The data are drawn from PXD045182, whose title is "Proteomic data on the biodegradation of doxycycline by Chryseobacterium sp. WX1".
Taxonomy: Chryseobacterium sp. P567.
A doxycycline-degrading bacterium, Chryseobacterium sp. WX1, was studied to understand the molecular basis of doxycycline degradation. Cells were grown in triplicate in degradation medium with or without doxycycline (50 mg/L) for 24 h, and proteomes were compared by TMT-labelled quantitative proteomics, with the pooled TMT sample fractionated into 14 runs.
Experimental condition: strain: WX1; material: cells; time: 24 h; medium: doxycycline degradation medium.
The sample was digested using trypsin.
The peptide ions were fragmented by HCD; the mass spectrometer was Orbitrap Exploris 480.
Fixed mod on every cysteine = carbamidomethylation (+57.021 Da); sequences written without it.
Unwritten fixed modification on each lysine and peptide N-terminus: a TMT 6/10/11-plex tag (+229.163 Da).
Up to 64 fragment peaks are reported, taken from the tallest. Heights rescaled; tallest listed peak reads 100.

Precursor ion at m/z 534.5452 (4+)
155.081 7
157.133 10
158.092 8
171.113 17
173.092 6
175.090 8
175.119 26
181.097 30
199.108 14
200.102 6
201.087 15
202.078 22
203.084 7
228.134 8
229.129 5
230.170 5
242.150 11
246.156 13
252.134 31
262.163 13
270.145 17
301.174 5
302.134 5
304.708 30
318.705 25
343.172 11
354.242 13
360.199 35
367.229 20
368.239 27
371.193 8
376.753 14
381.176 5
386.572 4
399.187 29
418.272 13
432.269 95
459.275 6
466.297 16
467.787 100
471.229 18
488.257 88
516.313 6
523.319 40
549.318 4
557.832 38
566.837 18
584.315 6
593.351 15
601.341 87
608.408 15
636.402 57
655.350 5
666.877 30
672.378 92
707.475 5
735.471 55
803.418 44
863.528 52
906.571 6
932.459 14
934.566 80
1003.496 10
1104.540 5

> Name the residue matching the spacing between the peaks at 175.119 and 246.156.
A gap of 71.037 fits alanine (A), residue mass 71.037.

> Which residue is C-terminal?
R, arginine.

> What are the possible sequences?
HVGIVQAPTAEMALQNAR
Match confidence: 0.99

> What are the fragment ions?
{"155.081": "int. TA-H2O", "158.092": "y1-NH3", "171.113": "int. GI", "173.092": "int. TA", "175.090": "int. MA-CO", "175.119": "y1", "181.097": "int. PT-H2O", "199.108": "int. PT", "200.102": "int. QA", "201.087": "int. AE", "203.084": "int. MA", "228.134": "int. VQ", "229.129": "y2-NH3", "230.170": "tag ion", "242.150": "int. LQ", "246.156": "y2", "252.134": "int. APT-H2O", "262.163": "b3++", "270.145": "int. APT", "301.174": "y5++", "302.134": "int. TAE", "318.705": "b4++", "343.172": "y3-NH3", "360.199": "y3", "367.229": "b1", "368.239": "b5++", "399.187": "int. PTAE", "432.269": "b6++", "459.275": "b7-NH3++", "466.297": "b2", "467.787": "b7++", "471.229": "y4-NH3", "488.257": "y4", "516.313": "b8++", "523.319": "b3", "557.832": "b9-H2O++", "566.837": "b9++", "584.315": "y5-NH3", "593.351": "b10-H2O++", "601.341": "y5", "608.408": "a4", "636.402": "b4", "655.350": "y6-NH3", "666.877": "b11++", "672.378": "y6", "707.475": "a5", "735.471": "b5", "803.418": "y7", "863.528": "b6", "906.571": "a7", "932.459": "y8", "934.566": "b7", "1003.496": "y9", "1104.540": "y10"}

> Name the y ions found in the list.
y1, y2, y3, y4, y5, y6, y7, y8, y9 and y10.